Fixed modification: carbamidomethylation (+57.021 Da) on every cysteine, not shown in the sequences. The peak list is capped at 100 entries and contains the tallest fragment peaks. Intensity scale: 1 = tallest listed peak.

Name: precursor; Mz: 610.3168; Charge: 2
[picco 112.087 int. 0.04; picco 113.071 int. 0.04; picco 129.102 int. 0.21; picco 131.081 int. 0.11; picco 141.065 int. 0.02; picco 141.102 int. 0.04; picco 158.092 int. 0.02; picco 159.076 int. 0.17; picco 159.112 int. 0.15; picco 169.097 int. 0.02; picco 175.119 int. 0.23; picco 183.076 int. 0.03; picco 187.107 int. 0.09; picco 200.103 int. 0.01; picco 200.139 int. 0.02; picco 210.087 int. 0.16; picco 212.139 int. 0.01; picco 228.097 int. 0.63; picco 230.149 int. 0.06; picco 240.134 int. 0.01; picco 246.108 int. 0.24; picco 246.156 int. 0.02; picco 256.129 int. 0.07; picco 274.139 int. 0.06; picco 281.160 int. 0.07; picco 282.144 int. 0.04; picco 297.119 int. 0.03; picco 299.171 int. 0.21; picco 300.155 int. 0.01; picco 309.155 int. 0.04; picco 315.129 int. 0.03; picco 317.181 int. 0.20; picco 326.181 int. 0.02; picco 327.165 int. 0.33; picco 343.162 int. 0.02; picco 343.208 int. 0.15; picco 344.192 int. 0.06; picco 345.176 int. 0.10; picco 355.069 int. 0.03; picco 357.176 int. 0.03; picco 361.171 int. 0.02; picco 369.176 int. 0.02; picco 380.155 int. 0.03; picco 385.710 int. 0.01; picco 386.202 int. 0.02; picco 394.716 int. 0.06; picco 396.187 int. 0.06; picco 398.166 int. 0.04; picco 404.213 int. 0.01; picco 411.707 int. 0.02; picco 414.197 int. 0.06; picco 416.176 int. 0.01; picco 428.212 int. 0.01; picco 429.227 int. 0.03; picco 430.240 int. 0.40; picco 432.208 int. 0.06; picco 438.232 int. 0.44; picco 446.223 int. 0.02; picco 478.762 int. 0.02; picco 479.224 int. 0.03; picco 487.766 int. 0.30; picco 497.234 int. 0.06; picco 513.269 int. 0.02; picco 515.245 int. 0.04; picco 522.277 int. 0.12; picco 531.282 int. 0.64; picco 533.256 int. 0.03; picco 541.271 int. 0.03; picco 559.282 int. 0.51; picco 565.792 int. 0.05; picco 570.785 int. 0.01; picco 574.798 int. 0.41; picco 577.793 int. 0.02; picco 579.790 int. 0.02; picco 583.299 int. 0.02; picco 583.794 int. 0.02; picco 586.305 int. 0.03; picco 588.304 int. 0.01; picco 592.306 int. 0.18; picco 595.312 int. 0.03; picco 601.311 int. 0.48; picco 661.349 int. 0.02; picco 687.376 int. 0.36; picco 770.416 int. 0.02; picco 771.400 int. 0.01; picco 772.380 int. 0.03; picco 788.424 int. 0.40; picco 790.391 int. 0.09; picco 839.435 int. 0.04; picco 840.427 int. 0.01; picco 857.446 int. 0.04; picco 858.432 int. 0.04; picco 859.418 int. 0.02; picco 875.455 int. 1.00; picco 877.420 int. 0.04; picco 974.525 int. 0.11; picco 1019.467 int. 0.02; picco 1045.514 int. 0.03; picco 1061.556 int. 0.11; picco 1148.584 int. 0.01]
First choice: ASSVSTKESPAR (prob. 99%)
Formula: C49H86N16O20
Monoisotopic mass: 1218.6204 Da
Mass error: -1.1 ppm
Intensity explained: 84%
Organism: Homo sapiens
Neutral mass: 1218.619 Da
Interpreted peaks: y1 at 175.119, y2 at 246.156, y3 at 343.208, y4 at 430.240, y5 at 559.282, y6 at 687.376, y6(2+) at 344.192, y7 at 788.424, y7(2+) at 394.716, y8 at 875.455, y8(2+) at 438.232, y9 at 974.525, y9(2+) at 487.766, y10 at 1061.556, y10(2+) at 531.282, y11 at 1148.584, y11(2+) at 574.798, b2 at 159.076, b3 at 246.108, b4 at 345.176, b5 at 432.208, b6 at 533.256, b7 at 661.349, b8 at 790.391, b9 at 877.420, b11 at 1045.514, y1-17 at 158.092, y3-17 at 326.181, y5-18 at 541.271, y7-18 at 770.416, y7-17 at 771.400, y7-18(2+) at 385.710, y7-17(2+) at 386.202, y8-18 at 857.446, y8-17 at 858.432, y8-18(2+) at 429.227, y9-18(2+) at 478.762, y10-18(2+) at 522.277, y11-18(2+) at 565.792, b2-18 at 141.065, b3-18 at 228.097, b4-18 at 327.165, b5-18 at 414.197, b6-18 at 515.245, b8-18 at 772.380, b9-18 at 859.418, b10-17(2+) at 479.224, a2 at 131.081, a4 at 317.181, a5 at 404.213, p-18(2+) at 601.311, PA-28 internal at 141.102, SV-28 internal at 159.112, PA internal at 169.097, SV internal at 187.107, TK-18 internal at 212.139, TK internal at 230.149, SPA internal at 256.129, SSV internal at 274.139, SSVS internal at 361.171, STKE internal at 446.223, Imm-R-17 at 112.087

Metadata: In terms of species, the sample is from Homo sapiens. Experimental condition: strain: HEK293T; material: cells. Proteins were subjected to digestion with trypsin. Tandem mass spectra were obtained by HCD.